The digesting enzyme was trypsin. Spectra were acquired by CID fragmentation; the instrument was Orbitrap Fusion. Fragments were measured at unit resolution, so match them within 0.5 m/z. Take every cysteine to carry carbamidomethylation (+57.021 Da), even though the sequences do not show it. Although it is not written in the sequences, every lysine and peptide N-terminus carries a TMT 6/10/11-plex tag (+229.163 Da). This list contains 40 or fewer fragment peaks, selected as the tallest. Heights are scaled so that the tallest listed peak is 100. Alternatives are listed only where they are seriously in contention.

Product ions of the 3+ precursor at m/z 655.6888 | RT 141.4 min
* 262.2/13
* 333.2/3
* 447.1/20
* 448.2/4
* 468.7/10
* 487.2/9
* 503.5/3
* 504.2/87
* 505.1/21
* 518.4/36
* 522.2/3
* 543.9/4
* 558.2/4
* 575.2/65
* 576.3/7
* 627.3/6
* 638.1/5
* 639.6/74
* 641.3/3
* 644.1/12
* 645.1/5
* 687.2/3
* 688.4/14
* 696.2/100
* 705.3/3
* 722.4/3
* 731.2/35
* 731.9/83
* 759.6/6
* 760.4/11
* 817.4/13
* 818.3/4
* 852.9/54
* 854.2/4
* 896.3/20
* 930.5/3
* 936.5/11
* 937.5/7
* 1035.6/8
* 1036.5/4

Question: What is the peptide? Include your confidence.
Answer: EYLTAEVLELAGNASR
ID confidence: 0.99

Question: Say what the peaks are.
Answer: y2 (262.2); y3 (333.2); y4 (447.1); y4 M+1 (448.2); b6^2 (468.7); y5-NH3 (487.2); y5 (504.2); y5 M+1 (505.1); b7^2 (518.4); b2 (522.2); y6-NH3 (558.2); y6 or b8^2 (575.2); b9^2 (639.6); y7 (688.4); b10^2 (696.2); b11^2 (731.9); b12^2 (760.4); y8 (817.4); y8 M+1 (818.3); b14^2 (852.9); b15^2 (896.3); y9 (930.5); b6 (936.5); b6 M+1 (937.5); b7 (1035.6); b7 M+1 (1036.5)

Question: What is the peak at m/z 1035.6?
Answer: m/z 1035.6 is due to b7, that is, the first 7 residues (EYLTAEV), charge 1+.

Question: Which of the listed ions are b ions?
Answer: b2, b6, b7, b9, b10, b11, b12, b14 and b15.